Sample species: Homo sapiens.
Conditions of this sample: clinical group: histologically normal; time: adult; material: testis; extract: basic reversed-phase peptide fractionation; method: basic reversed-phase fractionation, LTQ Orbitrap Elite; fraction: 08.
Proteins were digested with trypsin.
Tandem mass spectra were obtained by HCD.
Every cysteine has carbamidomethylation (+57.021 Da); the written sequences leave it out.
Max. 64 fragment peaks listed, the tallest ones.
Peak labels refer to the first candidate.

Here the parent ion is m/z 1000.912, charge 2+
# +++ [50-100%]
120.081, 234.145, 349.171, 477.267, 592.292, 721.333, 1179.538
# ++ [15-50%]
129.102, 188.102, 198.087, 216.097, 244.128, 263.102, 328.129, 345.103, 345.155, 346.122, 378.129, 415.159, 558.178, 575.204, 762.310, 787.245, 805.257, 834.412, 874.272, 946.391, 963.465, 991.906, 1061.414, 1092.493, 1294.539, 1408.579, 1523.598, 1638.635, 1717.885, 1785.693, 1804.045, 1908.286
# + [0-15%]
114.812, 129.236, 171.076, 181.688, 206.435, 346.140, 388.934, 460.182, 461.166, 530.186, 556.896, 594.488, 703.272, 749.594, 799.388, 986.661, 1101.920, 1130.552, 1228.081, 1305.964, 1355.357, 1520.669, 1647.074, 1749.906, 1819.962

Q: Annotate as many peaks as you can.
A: 234.15 is y2+ | 349.17 is y3+ | 477.27 is y4+ | 592.29 is y5+ | 721.33 is y6+ | 834.41 is y7+ | 963.47 is y8+ | 1092.49 is y9+ | 1179.54 is y10+ | 762.31 is y13++ | 1638.64 is y14+ | 216.10 is b2+ | 129.10 is y1-H2O+ | 198.09 is b2-H2O+ | 345.16 is b3-H2O+ | 346.14 is b3-NH3+ | 460.18 is b4-H2O+ | 461.17 is b4-NH3+ | 575.20 is b5-H2O+ | 805.26 is b7-NH3+ | 188.10 is a2+ | 991.91 is precursor-H2O++ | 244.13 is internal DK | 263.10 is internal FD | 345.10 is internal DDN | 346.12 is internal SEE | 378.13 is internal FDD | 120.08 is immonium F

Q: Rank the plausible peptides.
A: QSFDDNDSEELEDKDSK
Certainty: 99%
Other possibilities: none found

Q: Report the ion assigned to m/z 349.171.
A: That's y3+ at m/z 349.171, in other words the last 3 residues (DSK), charge 1+.